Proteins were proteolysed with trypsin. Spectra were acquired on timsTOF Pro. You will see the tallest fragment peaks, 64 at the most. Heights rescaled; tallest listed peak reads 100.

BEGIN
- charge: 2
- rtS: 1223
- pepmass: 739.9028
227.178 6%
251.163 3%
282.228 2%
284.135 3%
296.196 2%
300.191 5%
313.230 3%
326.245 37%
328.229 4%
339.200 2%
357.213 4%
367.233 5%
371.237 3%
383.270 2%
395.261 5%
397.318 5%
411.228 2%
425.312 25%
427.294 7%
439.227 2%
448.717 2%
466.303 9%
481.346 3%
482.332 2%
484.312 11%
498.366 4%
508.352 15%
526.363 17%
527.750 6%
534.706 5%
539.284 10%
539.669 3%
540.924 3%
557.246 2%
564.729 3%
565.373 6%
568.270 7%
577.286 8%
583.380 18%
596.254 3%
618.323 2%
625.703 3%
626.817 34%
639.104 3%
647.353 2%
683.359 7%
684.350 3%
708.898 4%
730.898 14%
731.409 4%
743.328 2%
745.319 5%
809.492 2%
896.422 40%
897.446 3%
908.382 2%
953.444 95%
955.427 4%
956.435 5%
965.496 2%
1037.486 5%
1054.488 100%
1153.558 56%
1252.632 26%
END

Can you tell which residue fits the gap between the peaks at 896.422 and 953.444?
With a residue mass of 57.021, glycine (G) matches the gap of 57.022.

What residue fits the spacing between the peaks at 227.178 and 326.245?
gap=99.067; residue=valine (V); residue mass=99.068

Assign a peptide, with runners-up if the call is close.
ILVVTGPEMGATYK (almost certain)

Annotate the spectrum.
b2 = 227.178; int. VVT = 300.191; b3 = 326.245; int. VVTG = 357.213; a4 = 397.318; y3 = 411.228; b4 = 425.312; y8++ = 448.717; a5 = 498.366; b5-H2O = 508.352; b5 = 526.363; y10++ = 527.750; y5 = 539.284; b6-H2O = 565.373; y11-H2O++ = 568.270; y11++ = 577.286; b6 = 583.380; y12++ = 626.817; y13++ = 683.359; prec-H2O++ = 730.898; b8 = 809.492; y8 = 896.422; y9 = 953.444; y10 = 1054.488; y11 = 1153.558; y12 = 1252.632

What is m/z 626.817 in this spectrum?
mz=626.817; ion=y12++; description=the last 12 residues (VVTGPEMGATYK), charge 2+

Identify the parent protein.
Multifunctional tryptophan biosynthesis protein (BOH78_4376, A0A1V2LHA2, Pichia kudriavzevii), residues 460 to 473 (other genes whose proteins hold it: 3).

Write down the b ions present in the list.
b2, b3, b4, b5, b6 and b8.

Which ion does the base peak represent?
It is y10 at m/z 1054.488: the last 10 residues (TGPEMGATYK), charge 1+.